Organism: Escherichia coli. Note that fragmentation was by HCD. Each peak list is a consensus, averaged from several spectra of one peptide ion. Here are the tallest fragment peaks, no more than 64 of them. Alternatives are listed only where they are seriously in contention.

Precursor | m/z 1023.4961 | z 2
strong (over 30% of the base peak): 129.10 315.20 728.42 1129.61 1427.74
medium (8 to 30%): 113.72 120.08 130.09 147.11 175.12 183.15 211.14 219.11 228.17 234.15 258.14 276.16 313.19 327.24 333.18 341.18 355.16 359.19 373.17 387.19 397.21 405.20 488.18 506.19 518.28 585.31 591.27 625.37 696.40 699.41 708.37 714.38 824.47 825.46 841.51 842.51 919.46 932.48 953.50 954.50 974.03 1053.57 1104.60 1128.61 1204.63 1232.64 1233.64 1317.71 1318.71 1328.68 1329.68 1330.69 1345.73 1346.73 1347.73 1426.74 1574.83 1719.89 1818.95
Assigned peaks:
- 147.11: y1
- 333.18: y3
- 932.48: y9
- 1128.61: y11
- 1427.74: y14
- 219.11: b2
- 506.19: b5
- 129.10: y1-H2O
- 130.09: y1-NH3
- 488.18: b5-H2O
- 120.08: Imm-F
- 1129.61: y11 M+1
ID: FAGDDLPSN(+0.98)PVAC(+57.02)ALAIADK (fairly confident)
Mods: deamidation on N9 and carbamidomethylation on C13; Matched intensity: 29%; Backbone bonds with an ion: 7 of 19; Species: Escherichia coli